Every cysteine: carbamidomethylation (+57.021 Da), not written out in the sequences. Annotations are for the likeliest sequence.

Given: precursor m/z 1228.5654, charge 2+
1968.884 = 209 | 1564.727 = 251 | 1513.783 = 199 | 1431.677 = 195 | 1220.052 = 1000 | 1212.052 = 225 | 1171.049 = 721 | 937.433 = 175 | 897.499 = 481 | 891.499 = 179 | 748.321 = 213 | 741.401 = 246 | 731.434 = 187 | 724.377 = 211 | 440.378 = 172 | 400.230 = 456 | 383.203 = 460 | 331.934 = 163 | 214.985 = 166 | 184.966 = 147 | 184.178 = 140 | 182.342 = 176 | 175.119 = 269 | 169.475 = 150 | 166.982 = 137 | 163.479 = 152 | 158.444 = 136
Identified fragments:
p-NH3++: 1220.052
y(18)++: 1171.049
y(7): 897.499
y(3)-NH3: 383.203
y(3): 400.230
y(1): 175.119
y(6): 741.401
b(6): 748.321
y(6)-NH3: 724.377
y(15)-NH3: 1968.884
Likeliest peptide: DINQNYQFEYEDRNNLPQR
Confidence: highly likely
Elemental formula: C105H154N32O37
Calculated monoisotopic mass: 2455.1153 Da
Precursor mass error: +0.4 ppm
Intensity explained: 59%
From protein: YD repeat protein (Fjoh_2667, A5FDH9)
Protein positions: 378-396
Observed mass: 2455.116 Da
Residues whose order the peaks leave open: I2-Y6, Q7-D12, N14-L16, P17-Q18

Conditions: The analysed material came from Flavobacterium johnsoniae UW101. Recorded for this sample: strain: UW101; extract: SDS-PAGE gel bands, trypsin digest. Protease for the digest: trypsin. Data were collected on Orbitrap Fusion Lumos.